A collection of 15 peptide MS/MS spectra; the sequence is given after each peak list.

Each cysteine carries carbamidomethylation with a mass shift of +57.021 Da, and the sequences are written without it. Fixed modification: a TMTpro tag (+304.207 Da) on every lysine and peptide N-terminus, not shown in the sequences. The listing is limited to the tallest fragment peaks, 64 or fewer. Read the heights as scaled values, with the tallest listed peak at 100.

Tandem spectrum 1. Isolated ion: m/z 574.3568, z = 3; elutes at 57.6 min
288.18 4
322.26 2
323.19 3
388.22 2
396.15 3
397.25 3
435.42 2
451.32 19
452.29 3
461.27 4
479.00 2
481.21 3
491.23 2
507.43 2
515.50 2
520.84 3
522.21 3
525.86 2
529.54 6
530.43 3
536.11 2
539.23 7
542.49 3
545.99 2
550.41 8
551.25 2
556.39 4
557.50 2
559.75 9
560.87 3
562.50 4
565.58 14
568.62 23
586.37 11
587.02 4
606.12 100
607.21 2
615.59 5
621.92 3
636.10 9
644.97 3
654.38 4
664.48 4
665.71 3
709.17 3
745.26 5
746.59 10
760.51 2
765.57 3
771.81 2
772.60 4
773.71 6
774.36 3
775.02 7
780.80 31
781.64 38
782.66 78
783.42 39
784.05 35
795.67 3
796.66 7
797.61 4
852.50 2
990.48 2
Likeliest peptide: RPLPTSTNVK
Estimated confidence: fairly high, 90%
Matched intensity: 15%
Peak annotations: 451.32 is y1 | 550.41 is y2 | 664.48 is y3 | 765.57 is y4 | 461.27 is b1 | 435.42 is b5^2 | 586.37 is b8^2 | 636.10 is b9^2 | 568.62 is precursor-18^3 | 452.29 is y1+i | 551.25 is y2+i

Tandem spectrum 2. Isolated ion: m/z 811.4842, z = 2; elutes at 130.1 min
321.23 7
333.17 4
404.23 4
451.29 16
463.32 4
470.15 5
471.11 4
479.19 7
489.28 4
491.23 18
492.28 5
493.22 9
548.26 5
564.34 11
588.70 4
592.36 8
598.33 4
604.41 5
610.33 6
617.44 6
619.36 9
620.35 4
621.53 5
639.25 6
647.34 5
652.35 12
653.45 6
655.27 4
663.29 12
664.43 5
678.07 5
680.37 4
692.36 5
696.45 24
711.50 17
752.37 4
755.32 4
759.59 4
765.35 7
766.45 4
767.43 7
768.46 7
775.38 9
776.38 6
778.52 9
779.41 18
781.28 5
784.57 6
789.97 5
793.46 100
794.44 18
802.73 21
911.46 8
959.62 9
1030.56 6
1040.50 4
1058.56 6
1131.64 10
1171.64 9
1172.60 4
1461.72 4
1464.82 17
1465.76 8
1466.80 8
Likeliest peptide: WTAFTFLK
Estimated confidence: high, 99%
Matched intensity: 46%
Peak annotations: 451.29 is y1 | 711.50 is y3 | 959.62 is y5 | 1131.64 is y7 | 491.23 is b1 | 592.36 is b2 | 663.29 is b3 | 911.46 is b5 | 1058.56 is b6 | 1171.64 is b7 | 793.46 is b4-17 | 1040.50 is b6-18 | 463.32 is a1 | 564.34 is y2 or a2 | 802.73 is precursor-18^2 | 492.28 is b1+i | 664.43 is b3+i | 1172.60 is b7+i

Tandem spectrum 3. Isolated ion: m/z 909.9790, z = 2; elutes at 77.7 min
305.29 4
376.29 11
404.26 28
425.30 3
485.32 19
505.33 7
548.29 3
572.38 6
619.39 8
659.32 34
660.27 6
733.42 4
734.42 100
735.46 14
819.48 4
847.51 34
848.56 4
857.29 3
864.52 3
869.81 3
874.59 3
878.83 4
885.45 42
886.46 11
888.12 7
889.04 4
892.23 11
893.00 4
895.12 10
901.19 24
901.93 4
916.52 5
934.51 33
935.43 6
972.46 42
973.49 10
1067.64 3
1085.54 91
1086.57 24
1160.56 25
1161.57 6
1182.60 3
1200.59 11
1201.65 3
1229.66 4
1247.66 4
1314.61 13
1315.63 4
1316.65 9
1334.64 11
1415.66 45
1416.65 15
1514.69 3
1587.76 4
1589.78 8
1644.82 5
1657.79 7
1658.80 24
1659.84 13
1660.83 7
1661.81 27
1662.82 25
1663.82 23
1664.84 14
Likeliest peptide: VTNDISPESSPGVGR
Estimated confidence: high, 99%
Matched intensity: 77%
Peak annotations: 485.32 is y5 | 572.38 is y6 | 659.32 is y7 | 885.45 is y9 | 972.46 is y10 | 1085.54 is y11 | 1200.59 is y12 | 1314.61 is y13 | 1415.66 is y14 | 404.26 is b1 | 505.33 is b2 | 619.39 is b3 | 734.42 is b4 | 847.51 is b5 | 934.51 is b6 | 1160.56 is b8 | 1247.66 is b9 | 1334.64 is b10 | 1587.76 is b13 | 1644.82 is b14 | 1067.64 is y11-18 | 1182.60 is y12-18 | 916.52 is b6-18 | 1229.66 is b9-18 | 1316.65 is b10-18 | 376.29 is a1 | 819.48 is a5 | 901.19 is precursor-18^2 | 660.27 is y7+i | 735.46 is b4+i | 848.56 is b5+i | 886.46 is y9+i | 935.43 is b6+i | 973.49 is y10+i | 1086.57 is y11+i | 1161.57 is b8+i | 1201.65 is y12+i | 1315.63 is y13+i | 1416.65 is y14+i

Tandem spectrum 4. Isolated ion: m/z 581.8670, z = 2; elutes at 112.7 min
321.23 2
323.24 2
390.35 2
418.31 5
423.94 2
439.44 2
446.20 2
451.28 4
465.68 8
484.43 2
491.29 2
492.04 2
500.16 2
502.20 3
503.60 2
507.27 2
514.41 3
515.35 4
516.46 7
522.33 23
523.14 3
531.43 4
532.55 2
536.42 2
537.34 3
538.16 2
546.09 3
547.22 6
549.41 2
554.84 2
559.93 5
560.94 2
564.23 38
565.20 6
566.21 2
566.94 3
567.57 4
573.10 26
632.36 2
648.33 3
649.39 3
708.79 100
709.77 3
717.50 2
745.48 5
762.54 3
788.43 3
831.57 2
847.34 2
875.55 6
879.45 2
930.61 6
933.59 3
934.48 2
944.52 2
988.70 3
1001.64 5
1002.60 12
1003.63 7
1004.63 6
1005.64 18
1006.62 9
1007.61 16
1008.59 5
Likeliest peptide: LLWASLR
Estimated confidence: fairly high, 90%
Matched intensity: 13%
Peak annotations: 745.48 is y6 | 418.31 is b1 | 531.43 is b2 | 717.50 is b3 | 788.43 is b4 | 875.55 is b5 | 988.70 is b6 | 390.35 is a1 | 573.10 is precursor-18^2

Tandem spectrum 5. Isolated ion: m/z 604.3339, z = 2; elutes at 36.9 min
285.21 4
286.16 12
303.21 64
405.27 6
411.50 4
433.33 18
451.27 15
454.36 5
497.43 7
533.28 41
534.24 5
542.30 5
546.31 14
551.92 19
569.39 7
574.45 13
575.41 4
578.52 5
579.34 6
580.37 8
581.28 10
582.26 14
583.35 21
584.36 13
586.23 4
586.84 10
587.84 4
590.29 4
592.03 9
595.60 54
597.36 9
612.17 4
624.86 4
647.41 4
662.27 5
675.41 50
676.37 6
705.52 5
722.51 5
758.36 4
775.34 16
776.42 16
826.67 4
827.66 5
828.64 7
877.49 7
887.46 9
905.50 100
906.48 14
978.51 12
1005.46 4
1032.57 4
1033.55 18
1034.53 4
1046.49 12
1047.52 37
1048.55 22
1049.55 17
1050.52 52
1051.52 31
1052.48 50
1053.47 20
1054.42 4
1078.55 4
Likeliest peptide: QLETEQR
Estimated confidence: high, 99%
Matched intensity: 47%
Peak annotations: 303.21 is y2 | 533.28 is y4 | 662.27 is y5 | 775.34 is y6 | 433.33 is b1 | 546.31 is b2 | 675.41 is b3 | 905.50 is b5 | 1033.55 is b6 | 285.21 is y2-18 | 286.16 is y2-17 | 887.46 is b5-18 | 405.27 is a1 | 647.41 is a3 | 877.49 is a5 | 595.60 is precursor-18^2 | 534.24 is y4+i | 676.37 is b3+i | 906.48 is b5+i | 1034.53 is b6+i

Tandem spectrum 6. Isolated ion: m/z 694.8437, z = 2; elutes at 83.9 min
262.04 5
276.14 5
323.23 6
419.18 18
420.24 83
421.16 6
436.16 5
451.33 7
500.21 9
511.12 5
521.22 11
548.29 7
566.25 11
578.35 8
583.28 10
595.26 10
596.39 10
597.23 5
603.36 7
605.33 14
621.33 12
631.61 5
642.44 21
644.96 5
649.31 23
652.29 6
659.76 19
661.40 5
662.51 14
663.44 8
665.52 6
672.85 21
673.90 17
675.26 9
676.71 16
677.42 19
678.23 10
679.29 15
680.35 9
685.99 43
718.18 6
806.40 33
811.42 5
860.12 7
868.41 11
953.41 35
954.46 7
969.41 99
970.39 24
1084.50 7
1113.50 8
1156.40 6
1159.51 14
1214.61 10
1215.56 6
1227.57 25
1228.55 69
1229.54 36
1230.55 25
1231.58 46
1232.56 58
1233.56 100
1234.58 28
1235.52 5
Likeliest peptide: DTGDIFCTR
Estimated confidence: high, 99%
Matched intensity: 39%
Peak annotations: 276.14 is y2 | 436.16 is y3 | 583.28 is y4 | 811.42 is y6 | 868.41 is y7 | 969.41 is y8 | 420.24 is b1 | 521.22 is b2 | 578.35 is b3 | 806.40 is b5 | 953.41 is b6 | 1113.50 is b7 | 1214.61 is b8 | 419.18 is y3-17 | 566.25 is y4-17 | 679.29 is y5-17 | 675.26 is b4-18 | 685.99 is precursor-18^2 | 421.16 is b1+i | 954.46 is b6+i | 970.39 is y8+i | 1215.56 is b8+i

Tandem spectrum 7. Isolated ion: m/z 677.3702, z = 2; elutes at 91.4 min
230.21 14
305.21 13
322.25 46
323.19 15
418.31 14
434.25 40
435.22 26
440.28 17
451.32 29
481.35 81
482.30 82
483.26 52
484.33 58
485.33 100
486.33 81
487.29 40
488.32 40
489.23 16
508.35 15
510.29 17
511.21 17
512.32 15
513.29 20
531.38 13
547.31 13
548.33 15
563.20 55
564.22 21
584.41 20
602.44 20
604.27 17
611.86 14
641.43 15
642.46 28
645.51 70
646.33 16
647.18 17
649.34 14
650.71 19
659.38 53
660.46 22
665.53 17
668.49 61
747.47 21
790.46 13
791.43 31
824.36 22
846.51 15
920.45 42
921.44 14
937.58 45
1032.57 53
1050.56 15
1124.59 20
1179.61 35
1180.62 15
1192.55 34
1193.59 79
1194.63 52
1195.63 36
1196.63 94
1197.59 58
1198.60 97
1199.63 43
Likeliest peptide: ELEAVGEFR
Estimated confidence: fairly high, 90%
Matched intensity: 19%
Peak annotations: 322.25 is y2 | 451.32 is y3 | 508.35 is y4 | 920.45 is y8 | 434.25 is b1 | 547.31 is b2 | 747.47 is b4 | 846.51 is b5 | 1032.57 is b7 | 1179.61 is b8 | 305.21 is y2-17 | 668.49 is precursor-18^2 | 921.44 is y8+i | 1180.62 is b8+i

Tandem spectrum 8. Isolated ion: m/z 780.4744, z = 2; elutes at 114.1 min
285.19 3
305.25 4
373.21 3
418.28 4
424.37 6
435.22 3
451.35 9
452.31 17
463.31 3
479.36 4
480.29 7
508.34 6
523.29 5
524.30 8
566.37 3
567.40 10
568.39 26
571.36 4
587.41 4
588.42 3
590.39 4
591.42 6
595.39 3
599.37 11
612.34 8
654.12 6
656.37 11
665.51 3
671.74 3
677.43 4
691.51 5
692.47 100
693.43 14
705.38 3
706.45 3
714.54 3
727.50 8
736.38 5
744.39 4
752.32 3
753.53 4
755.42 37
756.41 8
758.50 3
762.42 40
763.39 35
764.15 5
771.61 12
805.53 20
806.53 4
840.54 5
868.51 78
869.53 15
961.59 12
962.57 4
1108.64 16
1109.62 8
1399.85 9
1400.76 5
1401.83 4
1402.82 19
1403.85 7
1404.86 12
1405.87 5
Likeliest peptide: FFGVIPSGK
Estimated confidence: high, 99%
Matched intensity: 58%
Peak annotations: 451.35 is y1 | 508.34 is y2 | 595.39 is y3 | 692.47 is y4 | 805.53 is y5 | 961.59 is y7 | 1108.64 is y8 | 452.31 is b1 | 599.37 is b2 | 656.37 is b3 | 755.42 is b4 | 868.51 is b5 | 1109.62 is b8 | 424.37 is a1 | 571.36 is a2 | 727.50 is a4 | 840.54 is a5 | 771.61 is precursor-18^2 | 693.43 is y4+i | 756.41 is b4+i | 806.53 is y5+i | 869.53 is b5+i | 962.57 is y7+i

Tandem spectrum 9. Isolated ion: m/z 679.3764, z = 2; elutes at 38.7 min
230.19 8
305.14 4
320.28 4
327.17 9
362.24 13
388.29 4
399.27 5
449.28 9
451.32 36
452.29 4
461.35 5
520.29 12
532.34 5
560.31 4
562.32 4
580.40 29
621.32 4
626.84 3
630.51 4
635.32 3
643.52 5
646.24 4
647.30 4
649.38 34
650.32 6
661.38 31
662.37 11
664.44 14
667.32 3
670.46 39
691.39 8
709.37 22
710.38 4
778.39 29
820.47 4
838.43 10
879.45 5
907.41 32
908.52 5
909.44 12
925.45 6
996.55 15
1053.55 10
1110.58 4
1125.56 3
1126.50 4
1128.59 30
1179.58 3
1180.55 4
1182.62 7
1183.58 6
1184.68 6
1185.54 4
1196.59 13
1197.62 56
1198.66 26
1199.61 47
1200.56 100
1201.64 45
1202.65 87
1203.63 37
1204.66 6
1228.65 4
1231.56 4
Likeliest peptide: GSAEEEK
Estimated confidence: high, 99%
Matched intensity: 34%
Peak annotations: 451.32 is y1 | 580.40 is y2 | 709.37 is y3 | 838.43 is y4 | 909.44 is y5 | 996.55 is y6 | 362.24 is b1 | 449.28 is b2 | 520.29 is b3 | 649.38 is b4 | 778.39 is b5 | 907.41 is b6 | 562.32 is y2-18 | 691.39 is y3-18 | 820.47 is y4-18 | 621.32 is a4 | 879.45 is a6 | 670.46 is precursor-18^2 | 452.29 is y1+i | 650.32 is b4+i | 710.38 is y3+i | 908.52 is b6+i

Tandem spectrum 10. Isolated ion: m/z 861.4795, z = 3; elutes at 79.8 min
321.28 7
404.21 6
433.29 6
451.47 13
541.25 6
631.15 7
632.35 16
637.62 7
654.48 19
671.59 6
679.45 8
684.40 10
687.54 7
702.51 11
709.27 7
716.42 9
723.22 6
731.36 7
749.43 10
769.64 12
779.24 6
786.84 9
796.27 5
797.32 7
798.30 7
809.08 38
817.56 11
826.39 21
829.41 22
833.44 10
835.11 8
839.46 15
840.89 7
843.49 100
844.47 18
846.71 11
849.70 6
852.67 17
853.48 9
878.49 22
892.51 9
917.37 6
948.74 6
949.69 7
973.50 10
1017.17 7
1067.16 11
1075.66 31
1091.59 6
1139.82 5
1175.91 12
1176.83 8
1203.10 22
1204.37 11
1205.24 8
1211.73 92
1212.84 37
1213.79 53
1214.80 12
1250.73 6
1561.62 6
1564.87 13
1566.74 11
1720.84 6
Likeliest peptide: QNTTLGATQLSERPACVK
Estimated confidence: high, 99%
Matched intensity: 16%
Peak annotations: 451.47 is y1 | 878.49 is y5 | 1250.73 is y8 | 797.32 is y11^2 | 1720.84 is y13 | 917.37 is y14^2 | 679.45 is y16^3 | 1075.66 is y17^2 | 749.43 is b4 | 1091.59 is b8 | 1017.17 is b16^2 | 731.36 is b4-18 | 973.50 is b7-17 | 892.51 is b14-18^2

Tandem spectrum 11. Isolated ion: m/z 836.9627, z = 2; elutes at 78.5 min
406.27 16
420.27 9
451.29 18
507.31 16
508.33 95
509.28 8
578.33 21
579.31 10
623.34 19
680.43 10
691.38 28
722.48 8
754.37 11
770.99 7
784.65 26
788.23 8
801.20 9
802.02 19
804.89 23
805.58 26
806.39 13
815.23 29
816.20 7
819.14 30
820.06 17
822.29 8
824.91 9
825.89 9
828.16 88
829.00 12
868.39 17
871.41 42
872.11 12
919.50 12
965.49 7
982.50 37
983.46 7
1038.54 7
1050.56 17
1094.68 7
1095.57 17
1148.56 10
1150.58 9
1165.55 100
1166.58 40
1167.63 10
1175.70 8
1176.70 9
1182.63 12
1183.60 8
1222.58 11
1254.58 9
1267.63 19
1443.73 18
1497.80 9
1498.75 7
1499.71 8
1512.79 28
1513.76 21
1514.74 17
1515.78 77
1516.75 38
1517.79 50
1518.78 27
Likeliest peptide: TTALNNMDGK
Estimated confidence: high, 99%
Matched intensity: 50%
Peak annotations: 451.29 is y1 | 508.33 is y2 | 623.34 is y3 | 754.37 is y4 | 868.39 is y5 | 982.50 is y6 | 1095.57 is y7 | 1166.58 is y8 | 1267.63 is y9 | 406.27 is b1 | 507.31 is b2 | 578.33 is b3 | 691.38 is b4 | 805.58 is b5 | 919.50 is b6 | 1050.56 is b7 | 1165.55 is b8 | 1222.58 is b9 | 965.49 is y6-17 | 1148.56 is b8-17 or y8-18 | 828.16 is precursor-18^2 | 509.28 is y2+i | 579.31 is b3+i | 806.39 is b5+i | 983.46 is y6+i | 1167.63 is y8+i

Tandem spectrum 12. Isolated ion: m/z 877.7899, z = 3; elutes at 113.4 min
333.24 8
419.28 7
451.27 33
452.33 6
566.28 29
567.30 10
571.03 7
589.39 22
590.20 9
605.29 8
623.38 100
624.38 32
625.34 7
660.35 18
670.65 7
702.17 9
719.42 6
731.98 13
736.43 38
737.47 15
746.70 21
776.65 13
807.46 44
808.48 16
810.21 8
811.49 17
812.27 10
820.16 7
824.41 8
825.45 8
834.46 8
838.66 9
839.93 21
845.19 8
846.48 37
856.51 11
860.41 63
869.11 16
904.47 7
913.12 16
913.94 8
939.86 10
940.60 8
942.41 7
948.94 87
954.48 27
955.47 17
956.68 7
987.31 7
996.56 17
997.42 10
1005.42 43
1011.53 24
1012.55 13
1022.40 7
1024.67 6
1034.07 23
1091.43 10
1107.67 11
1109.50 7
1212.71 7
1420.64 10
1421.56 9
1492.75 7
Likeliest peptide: NGIAFM(+15.99)GPPSQAM(+15.99)WALGDK
Estimated confidence: high, 99%
Matched intensity: 63%
Peak annotations: 451.27 is y1 | 566.28 is y2 | 623.38 is y3 | 736.43 is y4 | 571.03 is y7^2 | 670.65 is y9^2 | 839.93 is y13^2 | 419.28 is b1 | 589.39 is b3 | 660.35 is b4 | 954.48 is b6 | 1011.53 is b7 | 1420.64 is b11 | 746.70 is b12^2 | 820.16 is b13^2 | 948.94 is b15^2 | 1005.42 is b16^2 | 605.29 is y3-18 | 719.42 is y4-17 | 1024.67 is b17-18^2 | 807.46 is y5 or b5 | 913.12 is y14^2 or b14^2 | 1091.43 is b18^2 or b8-17 | 452.33 is y1+i | 567.30 is y2+i | 590.20 is b3+i | 624.38 is y3+i | 737.47 is y4+i | 955.47 is b6+i | 1012.55 is b7+i | 1421.56 is b11+i

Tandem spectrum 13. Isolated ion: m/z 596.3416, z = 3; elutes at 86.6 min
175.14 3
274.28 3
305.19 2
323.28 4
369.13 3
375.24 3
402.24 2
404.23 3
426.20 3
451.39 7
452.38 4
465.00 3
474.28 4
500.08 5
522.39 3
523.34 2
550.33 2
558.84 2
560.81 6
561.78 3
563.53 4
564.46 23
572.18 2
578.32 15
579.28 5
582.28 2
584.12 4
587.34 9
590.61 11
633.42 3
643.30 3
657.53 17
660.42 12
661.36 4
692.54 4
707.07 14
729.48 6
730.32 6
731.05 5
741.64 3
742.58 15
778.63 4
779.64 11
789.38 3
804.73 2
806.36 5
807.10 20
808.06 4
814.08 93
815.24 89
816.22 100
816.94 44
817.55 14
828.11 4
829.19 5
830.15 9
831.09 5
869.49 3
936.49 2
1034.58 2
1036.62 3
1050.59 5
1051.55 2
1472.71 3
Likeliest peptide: KNFEWVAER
Estimated confidence: high, 99%
Matched intensity: 21%
Peak annotations: 175.14 is y1 | 375.24 is y3 | 474.28 is y4 | 660.42 is y5 | 789.38 is y6 | 936.49 is y7 | 1050.59 is y8 | 564.46 is b4^2 | 657.53 is b5^2 | 707.07 is b6^2 | 742.58 is b7^2 | 807.10 is b8^2 | 590.61 is precursor-18^3 | 661.36 is y5+i | 1051.55 is y8+i

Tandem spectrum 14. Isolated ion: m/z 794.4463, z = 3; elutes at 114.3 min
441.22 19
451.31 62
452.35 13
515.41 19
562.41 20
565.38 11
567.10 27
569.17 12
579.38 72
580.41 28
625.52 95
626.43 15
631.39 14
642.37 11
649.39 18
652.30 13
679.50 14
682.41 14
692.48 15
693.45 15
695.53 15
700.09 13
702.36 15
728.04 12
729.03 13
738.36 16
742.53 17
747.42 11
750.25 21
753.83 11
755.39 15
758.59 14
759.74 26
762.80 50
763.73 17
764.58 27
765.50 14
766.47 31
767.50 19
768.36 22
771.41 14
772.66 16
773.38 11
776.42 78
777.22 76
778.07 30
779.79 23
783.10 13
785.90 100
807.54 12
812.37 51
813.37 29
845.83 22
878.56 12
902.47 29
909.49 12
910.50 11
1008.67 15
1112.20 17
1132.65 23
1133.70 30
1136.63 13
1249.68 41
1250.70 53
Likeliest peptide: NTEYPLNLPVEDIQK
Estimated confidence: high, 99%
Matched intensity: 40%
Peak annotations: 451.31 is y1 | 579.38 is y2 | 692.48 is y3 | 807.54 is y4 | 1132.65 is y7 | 567.10 is y7^2 | 785.90 is y11^2 | 649.39 is b3 | 812.37 is b4 | 909.49 is b5 | 1136.63 is b7 | 1249.68 is b8 | 625.52 is b8^2 | 902.47 is b13^2 | 631.39 is b3-18 | 452.35 is y1+i | 580.41 is y2+i | 813.37 is b4+i

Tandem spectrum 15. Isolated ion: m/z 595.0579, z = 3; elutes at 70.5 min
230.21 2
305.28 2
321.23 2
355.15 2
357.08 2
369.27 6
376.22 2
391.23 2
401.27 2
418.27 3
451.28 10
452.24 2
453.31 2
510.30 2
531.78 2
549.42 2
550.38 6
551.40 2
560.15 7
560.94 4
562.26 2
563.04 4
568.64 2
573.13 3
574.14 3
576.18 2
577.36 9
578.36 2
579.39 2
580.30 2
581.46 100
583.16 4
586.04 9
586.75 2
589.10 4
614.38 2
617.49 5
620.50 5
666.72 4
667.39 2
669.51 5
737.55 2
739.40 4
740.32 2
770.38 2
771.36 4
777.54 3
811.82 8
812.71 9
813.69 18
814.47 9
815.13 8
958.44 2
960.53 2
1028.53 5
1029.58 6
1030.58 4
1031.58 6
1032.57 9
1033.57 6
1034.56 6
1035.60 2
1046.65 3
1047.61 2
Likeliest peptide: KPANTLVK
Estimated confidence: fairly high, 90%
Matched intensity: 11%
Peak annotations: 451.28 is y1 | 550.38 is y2 | 1046.65 is y7 | 369.27 is b1^2 | 510.30 is b4^2 | 617.49 is b6^2 | 452.24 is y1+i | 551.40 is y2+i | 1047.61 is y7+i

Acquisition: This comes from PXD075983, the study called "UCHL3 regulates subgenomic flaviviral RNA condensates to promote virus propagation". This one is from Homo sapiens. The study asks which host proteins associate with Zika virus subgenomic flaviviral RNA (sfRNA) during infection. HEK293 cells expressing a BoxB-tagged sfRNA or a control RNA motif together with the BASU biotin ligase were infected with Zika virus or mock-infected, and biotinylated proteins were captured on streptavidin and quantified by isobaric-labelled LC-MS/MS. Biotin-labelled proteins captured on streptavidin magnetic beads, eluted by boiling, digested, TMT labelled, peptides fractionated; LC-MS/MS on Q Exactive Orbitrap. Sample details: strain: HEK293; material: streptavidin pulldown of cell lysate; extract: biotinylated proteins (BASU proximity labelling, streptavidin enrichment); mixed conditions: ZIKV sfRNA-BoxB or control RNA motif, Zika virus or mock infection. Digestion: trypsin. Acquisition: CID on Q Exactive HF. Low-resolution MS/MS; allow 0.5 m/z on fragment masses.